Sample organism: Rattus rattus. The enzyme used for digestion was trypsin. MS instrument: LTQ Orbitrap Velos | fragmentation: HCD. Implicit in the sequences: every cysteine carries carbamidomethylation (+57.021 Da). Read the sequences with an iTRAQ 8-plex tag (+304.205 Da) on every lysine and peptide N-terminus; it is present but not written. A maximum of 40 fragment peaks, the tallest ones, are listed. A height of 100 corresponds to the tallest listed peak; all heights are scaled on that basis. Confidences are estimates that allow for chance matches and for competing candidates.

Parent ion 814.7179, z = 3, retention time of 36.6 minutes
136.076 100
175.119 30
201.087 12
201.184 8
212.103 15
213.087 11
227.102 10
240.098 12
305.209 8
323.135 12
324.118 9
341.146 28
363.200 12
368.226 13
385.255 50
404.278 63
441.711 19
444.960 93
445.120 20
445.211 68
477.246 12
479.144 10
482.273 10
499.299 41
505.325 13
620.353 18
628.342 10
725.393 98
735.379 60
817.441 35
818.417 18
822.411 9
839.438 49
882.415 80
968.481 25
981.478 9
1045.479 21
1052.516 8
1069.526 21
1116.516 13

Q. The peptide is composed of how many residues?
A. 18 residues long.

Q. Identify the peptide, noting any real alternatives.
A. VTDDM(+15.99)YAEQTENPENPLR
Posterior probability: 99%

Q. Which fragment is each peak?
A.
  175.119 y1
  385.255 y3
  499.299 y4
  628.342 y5
  725.393 y6
  363.200 y6^2+
  839.438 y7
  968.481 y8
  1069.526 y9
  404.278 b1
  505.325 b2
  620.353 b3
  735.379 b4
  882.415 b5
  1045.479 b6
  1116.516 b7
  368.226 y3-NH3
  482.273 y4-NH3
  822.411 y7-NH3
  818.417 b5-CH4SO
  981.478 b6-CH4SO
  1052.516 b7-CH4SO
  201.087 AE internal
  212.103 NP internal
  227.102 PE internal
  323.135 ENP-H2O internal
  341.146 ENP internal
  479.144 TDDM(+15.99) internal
  136.076 imm. Y
  305.209 cleaved tag